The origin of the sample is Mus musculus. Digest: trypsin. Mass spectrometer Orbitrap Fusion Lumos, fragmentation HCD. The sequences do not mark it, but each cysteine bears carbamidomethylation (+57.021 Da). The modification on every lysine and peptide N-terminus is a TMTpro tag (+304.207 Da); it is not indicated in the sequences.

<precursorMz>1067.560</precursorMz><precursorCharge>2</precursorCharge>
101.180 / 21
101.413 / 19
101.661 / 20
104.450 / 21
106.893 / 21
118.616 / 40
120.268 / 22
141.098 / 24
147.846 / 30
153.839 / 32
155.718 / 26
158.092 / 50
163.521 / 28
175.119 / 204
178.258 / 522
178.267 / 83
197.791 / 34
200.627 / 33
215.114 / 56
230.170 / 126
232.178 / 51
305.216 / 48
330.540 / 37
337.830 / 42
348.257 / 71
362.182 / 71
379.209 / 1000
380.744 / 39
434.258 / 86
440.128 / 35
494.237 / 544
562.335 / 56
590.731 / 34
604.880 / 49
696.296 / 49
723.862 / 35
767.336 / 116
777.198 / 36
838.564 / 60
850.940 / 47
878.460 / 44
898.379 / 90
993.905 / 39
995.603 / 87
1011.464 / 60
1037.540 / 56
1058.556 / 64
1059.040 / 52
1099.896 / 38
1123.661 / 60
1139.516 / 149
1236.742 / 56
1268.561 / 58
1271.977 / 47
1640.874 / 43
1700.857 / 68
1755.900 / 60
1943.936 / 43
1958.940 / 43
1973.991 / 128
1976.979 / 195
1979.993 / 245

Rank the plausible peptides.
EKEQLMASDDFGR
Estimated probability: 99%
Other possibilities: -

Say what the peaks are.
379.21 [y3], 494.24 [y4], 175.12 [y1], 1139.52 [y10], 767.34 [y7], 898.38 [y8], 995.60 [b3], 434.26 [b1], 362.18 [y3-NH3], 1700.86 [y12], 1058.56 [precursor-H2O(2+)], 1123.66 [b4], 838.56 [a2], 1011.46 [y9], 1755.90 [b10], 1268.56 [y11], 215.11 [y2-NH3], 1236.74 [b5], 1059.04 [precursor-NH3(2+)], 158.09 [y1-NH3], 696.30 [y6], 305.22 [cleaved tag], 850.94 [y12(2+)], 878.46 [b10(2+)], 1640.87 [b9]

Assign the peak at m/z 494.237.
The ion at m/z 494.237 is y4, corresponding to the last 4 residues (DFGR), charge 1+.

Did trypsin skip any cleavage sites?
1; cleavage was missed after K2.